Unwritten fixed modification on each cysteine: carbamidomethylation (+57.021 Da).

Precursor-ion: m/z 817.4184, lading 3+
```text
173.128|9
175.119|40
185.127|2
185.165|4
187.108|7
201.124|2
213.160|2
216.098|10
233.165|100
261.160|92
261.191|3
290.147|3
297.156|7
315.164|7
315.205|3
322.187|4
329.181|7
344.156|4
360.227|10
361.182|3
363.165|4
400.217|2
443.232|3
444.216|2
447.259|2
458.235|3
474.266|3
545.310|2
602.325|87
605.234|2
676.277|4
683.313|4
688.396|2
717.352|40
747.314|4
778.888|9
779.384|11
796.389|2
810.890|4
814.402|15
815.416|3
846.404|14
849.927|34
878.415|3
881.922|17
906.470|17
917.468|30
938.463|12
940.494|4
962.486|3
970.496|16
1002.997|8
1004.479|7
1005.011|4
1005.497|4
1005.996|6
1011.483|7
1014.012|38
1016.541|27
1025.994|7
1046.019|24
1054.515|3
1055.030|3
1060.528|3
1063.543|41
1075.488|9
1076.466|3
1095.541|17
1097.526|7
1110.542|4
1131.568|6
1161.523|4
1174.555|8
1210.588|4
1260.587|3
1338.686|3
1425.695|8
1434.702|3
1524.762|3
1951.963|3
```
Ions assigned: {"a2": 233.165, "b2": 261.160, "y6": 602.325, "y21-CH4SO++": 1063.543, "y7": 717.352, "y1": 175.119, "y20-CH4SO++": 1014.012, "y17-CH4SO++": 849.927, "y9": 917.468, "y10": 1016.541, "y20++": 1046.019, "y18-CH4SO++": 906.470, "y21++": 1095.541, "y17++": 881.922, "y16-CH4SO++": 814.402, "y16++": 846.404, "y18++": 938.463, "y15-CH4SO++ iso1": 779.384, "b3": 360.227, "int. SQ": 216.098, "y15-CH4SO++": 778.888, "int. VT-CO": 173.128, "int. SQL": 329.181, "int. VS": 187.108, "int. VSQ": 315.164, "int. VSQ-H2O": 297.156, "y11": 1131.568, "y3-NH3": 344.156, "y15++": 810.890, "int. LV-CO": 185.165, "b13": 1434.702, "y4": 474.266, "y3": 361.182, "y2": 290.147, "int. LA": 185.127, "b6": 688.396, "b4": 447.259, "int. SQLA": 400.217, "y5": 545.310, "int. LV": 213.160, "int. VT": 201.124}
Shortlist:
* FLVSQLAAGRM[+15.9949]EDVTVDGALADR 99%
Elemental formula: C104H172N30O36S
Calculated mass: 2449.2271 Da
Precursor error: +2.5 ppm
Matched intensity: 81%
Source protein: Annexin (DPMN_055249, A0A9D4HQH4)
Residues: 152-174
Organism: Dreissena polymorpha
Observed mass: 2449.233 Da
Order not shown by the fragments: F1-L2, G9-E12, T15-V16

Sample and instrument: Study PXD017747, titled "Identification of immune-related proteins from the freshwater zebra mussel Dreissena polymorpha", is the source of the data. In terms of species, the sample is from Dreissena polymorpha. Enzyme used for proteolysis: trypsin. Instrument for these spectra: Q Exactive HF.